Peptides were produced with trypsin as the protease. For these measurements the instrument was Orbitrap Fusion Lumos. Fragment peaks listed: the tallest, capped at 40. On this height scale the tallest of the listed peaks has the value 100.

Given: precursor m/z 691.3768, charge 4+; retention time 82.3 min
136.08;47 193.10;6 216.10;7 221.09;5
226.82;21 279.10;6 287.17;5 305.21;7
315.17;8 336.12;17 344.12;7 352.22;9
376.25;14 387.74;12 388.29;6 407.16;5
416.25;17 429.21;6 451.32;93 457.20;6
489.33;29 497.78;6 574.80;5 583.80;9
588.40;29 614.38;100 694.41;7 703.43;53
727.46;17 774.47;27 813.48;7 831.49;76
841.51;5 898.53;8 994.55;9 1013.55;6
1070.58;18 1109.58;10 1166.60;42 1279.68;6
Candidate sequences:
* [TMTpro]-ALVDAGYDGIVSAGVGN[Deamidated]GNLYK[TMTpro] - very strong, 98%
Molecular formula: C111[13C]14H198N26[15N]4O39 | Monoisotopic mass: 2761.4784 Da | Precursor error: -0.1 ppm | Matched intensity: 86% | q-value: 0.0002 | Observed mass: 2761.478 Da
Assignments: 136.08: imm. Y; 193.10: int GY-CO; 216.10: int SAG; 221.09: int GY; 279.10: int YD; 305.21: cleaved tag; 315.17: int VSAG; 336.12: int GYD; 344.12: int GN[Deamidated]GN; 376.25: b1; 407.16: int DAGY; 451.32: y1; 489.33: b2; 588.40: b3; 614.38: y2; 703.43: b4; 727.46: y3; 774.47: b5; 813.48: b6-H2O; 831.49: b6; 841.51: y4; 898.53: y5; 994.55: b7; 1013.55: y6; 1070.58: y7; 1109.58: b8; 1166.60: b9; 1279.68: b10